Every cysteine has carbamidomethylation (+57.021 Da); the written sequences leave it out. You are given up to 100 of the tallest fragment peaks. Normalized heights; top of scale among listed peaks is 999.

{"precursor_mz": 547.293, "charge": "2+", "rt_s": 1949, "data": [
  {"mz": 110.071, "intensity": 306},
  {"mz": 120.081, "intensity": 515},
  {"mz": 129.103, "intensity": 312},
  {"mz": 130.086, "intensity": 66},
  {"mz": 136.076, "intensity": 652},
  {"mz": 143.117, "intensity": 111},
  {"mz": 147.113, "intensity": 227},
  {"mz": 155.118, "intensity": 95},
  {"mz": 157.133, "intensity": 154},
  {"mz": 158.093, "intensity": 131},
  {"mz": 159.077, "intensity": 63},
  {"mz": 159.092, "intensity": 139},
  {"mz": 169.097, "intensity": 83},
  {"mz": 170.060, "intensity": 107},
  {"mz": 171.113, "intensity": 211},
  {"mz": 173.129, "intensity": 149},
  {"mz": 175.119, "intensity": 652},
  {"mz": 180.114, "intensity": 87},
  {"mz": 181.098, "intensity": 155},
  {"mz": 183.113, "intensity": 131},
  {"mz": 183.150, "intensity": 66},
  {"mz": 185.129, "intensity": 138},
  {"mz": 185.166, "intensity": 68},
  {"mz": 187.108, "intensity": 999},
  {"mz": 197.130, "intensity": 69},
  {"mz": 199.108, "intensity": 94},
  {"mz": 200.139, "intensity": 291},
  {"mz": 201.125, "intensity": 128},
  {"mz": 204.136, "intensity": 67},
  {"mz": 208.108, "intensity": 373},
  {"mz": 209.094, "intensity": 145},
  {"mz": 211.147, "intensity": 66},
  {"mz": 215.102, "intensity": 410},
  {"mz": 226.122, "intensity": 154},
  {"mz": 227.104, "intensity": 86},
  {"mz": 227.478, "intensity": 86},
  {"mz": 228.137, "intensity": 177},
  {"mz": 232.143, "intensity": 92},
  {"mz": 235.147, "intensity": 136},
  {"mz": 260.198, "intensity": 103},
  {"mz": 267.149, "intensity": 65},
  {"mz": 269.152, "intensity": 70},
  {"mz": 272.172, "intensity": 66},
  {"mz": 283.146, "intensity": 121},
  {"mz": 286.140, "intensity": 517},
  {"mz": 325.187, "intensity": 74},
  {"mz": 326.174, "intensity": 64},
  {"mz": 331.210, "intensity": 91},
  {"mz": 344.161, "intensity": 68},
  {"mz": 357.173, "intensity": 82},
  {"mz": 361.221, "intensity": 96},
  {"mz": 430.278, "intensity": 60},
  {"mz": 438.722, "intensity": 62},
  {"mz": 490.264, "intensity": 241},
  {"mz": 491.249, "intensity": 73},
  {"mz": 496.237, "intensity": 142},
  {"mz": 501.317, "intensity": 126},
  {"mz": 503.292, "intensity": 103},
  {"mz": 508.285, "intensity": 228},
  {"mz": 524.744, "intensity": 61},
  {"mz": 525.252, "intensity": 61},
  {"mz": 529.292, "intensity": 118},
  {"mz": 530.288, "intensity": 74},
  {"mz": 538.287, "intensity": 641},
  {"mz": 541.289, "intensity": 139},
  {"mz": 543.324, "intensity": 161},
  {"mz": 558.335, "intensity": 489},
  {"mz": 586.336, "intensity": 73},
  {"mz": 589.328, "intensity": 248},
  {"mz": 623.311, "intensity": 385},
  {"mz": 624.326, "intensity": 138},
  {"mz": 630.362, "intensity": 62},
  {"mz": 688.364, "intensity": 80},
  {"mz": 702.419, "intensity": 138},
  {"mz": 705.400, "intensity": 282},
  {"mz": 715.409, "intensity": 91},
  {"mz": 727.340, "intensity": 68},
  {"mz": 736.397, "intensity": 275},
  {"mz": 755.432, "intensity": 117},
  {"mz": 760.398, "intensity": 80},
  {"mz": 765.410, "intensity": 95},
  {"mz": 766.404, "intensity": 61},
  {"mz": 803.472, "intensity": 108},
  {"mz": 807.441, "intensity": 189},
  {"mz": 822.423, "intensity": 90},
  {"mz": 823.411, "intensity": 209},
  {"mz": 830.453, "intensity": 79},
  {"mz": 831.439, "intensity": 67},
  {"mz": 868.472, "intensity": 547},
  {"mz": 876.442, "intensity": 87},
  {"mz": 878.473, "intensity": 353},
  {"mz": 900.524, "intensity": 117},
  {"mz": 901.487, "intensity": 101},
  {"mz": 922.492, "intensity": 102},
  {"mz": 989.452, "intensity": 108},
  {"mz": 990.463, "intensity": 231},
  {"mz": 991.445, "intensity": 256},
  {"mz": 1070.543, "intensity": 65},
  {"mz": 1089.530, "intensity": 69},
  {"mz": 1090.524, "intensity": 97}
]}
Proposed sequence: QPYFGAVVGR
How sure: secure
Modifications: none
Elemental formula: C51H76N14O13
Calculated mass: 1092.5716 Da
Intensity explained: 29%
Bonds covered: 8 of 9
Protein's organism: Bos taurus
Precursor neutral mass: 1092.571 Da
Peak identities: 120.08 F immonium, 136.08 Y immonium, 158.09 y1-NH3, 175.12 y1, 208.11 b2-H2O, 209.09 b2-NH3, 226.12 b2, 232.14 y2, 331.21 y3, 430.28 y4, 501.32 y5, 538.29 precursor-H2O^2, 558.34 y6, 705.40 y7, 868.47 y8

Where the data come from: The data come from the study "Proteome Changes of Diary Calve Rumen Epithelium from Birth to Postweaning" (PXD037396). In terms of species, the sample is from Bos taurus. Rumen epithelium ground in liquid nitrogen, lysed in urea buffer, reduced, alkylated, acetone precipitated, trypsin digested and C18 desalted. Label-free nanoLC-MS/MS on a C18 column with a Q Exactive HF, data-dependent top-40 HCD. Protease for the digest: trypsin. Acquisition: HCD on Q Exactive HF.